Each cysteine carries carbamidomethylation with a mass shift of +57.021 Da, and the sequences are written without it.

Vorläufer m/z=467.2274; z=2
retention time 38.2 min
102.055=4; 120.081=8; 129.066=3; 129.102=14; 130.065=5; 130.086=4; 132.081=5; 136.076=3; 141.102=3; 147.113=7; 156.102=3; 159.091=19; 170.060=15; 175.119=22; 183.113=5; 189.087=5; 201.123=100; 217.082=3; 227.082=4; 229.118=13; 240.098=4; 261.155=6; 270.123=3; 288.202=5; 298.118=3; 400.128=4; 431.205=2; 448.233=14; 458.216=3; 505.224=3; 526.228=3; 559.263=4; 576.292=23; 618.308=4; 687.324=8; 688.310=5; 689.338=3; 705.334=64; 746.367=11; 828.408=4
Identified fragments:
201.123  a_2
705.334  y_5
576.292  y_4
175.119  y_1
448.233  y_3
229.118  b_2
687.324  y_5-18
288.202  y_2
688.310  y_5-17
559.263  y_4-17
102.055  immonium E
458.216  precursor-18(2+)
431.205  y_3-17
Best hit: DIEQCIR
Certainty: near certain, 99%
Runners-up: -
Modified residues: only the fixed ones | Molecular formula: C37H64N12O14S | Theoretical neutral mass: 932.4386 Da | Error: +1.8 ppm | Intensity explained: 64% | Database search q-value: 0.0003 | Protein: Adenosine kinase (AXG93_48s1130, A0A176VX86) | Protein positions: 319-325 | Organism: Marchantia polymorpha | Precursor neutral mass: 932.440 Da | Residues the ladder does not order: D1-I2

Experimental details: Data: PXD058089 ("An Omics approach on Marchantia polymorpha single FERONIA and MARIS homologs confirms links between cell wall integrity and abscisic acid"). The sample was sourced from Marchantia polymorpha. Recorded for this sample: run type: fraction series; material: thallus with rhizoids; pooled conditions: Tak-1, Tak-2, Mpfer-1, Mpmri-1; extract: strong cation exchange fractionation; fraction: SCX fraction 6. The digest was prepared with trypsin. Tandem mass spectra were obtained on Q Exactive Plus by means of HCD fragmentation.